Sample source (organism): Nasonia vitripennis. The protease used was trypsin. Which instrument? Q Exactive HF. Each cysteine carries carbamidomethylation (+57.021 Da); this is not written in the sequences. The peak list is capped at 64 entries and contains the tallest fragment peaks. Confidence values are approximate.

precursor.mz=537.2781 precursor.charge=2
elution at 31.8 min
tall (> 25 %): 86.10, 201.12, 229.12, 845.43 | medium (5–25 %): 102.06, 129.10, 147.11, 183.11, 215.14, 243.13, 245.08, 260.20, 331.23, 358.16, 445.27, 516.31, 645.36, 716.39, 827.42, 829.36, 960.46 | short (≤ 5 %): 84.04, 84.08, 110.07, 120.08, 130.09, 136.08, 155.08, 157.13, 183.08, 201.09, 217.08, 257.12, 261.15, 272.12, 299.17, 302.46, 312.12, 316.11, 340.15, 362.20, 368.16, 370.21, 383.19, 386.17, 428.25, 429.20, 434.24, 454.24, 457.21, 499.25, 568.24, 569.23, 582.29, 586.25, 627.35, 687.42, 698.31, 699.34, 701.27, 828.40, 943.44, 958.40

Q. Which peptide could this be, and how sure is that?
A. LDEAEANALK
Est. probability: 99%

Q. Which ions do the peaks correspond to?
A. 84.04: immonium E-H2O; 84.08: immonium K-NH3; 86.10: immonium L/I; 102.06: immonium E; 129.10: y1-H2O; 130.09: y1-NH3; 147.11: y1; 201.12: a2; 217.08: int. DE-CO; 229.12: b2; 245.08: int. DE; 257.12: int. ANA; 260.20: y2; 272.12: int. AEA; 299.17: int. NAL; 316.11: int. DEA; 331.23: y3; 358.16: b3; 370.21: int. ANAL; 386.17: int. AEAN; 428.25: y4-NH3; 429.20: b4; 445.27: y4; 516.31: y5; 627.35: y6-H2O; 645.36: y6; 716.39: y7; 827.42: y8-H2O; 845.43: y8; 943.44: y9-NH3; 960.46: y9

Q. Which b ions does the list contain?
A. b2, b3 and b4.

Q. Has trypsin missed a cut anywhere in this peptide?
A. No site was missed.